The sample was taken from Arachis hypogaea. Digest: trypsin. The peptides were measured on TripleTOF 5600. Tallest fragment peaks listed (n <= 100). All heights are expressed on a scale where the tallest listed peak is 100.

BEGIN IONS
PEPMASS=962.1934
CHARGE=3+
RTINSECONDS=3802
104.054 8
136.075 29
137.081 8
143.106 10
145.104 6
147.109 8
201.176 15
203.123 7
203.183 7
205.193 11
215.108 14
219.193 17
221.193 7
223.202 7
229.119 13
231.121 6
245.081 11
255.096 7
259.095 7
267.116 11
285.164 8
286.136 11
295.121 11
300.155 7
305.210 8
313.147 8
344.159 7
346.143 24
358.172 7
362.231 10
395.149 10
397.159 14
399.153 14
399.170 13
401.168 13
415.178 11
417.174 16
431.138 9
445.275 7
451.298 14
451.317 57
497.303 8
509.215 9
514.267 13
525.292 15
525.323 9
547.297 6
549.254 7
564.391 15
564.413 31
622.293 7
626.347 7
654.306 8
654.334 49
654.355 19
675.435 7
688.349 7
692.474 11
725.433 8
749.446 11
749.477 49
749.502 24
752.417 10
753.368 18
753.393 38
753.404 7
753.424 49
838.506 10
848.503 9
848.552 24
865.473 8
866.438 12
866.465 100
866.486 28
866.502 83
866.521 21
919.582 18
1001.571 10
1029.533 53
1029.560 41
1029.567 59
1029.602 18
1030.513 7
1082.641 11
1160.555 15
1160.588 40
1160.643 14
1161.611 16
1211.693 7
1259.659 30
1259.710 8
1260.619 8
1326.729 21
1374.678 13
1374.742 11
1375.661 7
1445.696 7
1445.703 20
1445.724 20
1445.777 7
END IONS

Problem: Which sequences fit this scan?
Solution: [iTRAQ8plex]-GYEVLYMVDAIDEYAVGQLK[iTRAQ8plex] (prob. 99%)

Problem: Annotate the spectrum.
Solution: 451.317 [y1], 564.391 [y2], 749.477 [y4], 848.552 [y5], 919.582 [y6], 1082.641 [y7], 1211.693 [y8], 1326.729 [y9], 362.231 [b1], 525.292 [b2], 654.334 [b3], 753.404 [b4], 866.486 [b5], 1029.560 [b6], 1160.588 [b7], 1259.659 [b8], 1374.678 [b9], 1445.724 [b10], 675.435 [y3-NH3], 497.303 [a2], 626.347 [a3], 286.136 [internal VDA], 300.155 [internal DAI], 346.143 [internal MVD], 415.178 [internal DAID], 417.174 [internal MVDA], 104.054 [Imm-M], 136.075 [Imm-Y], 305.210 [tag ion], 137.081 [Imm-Y isotope]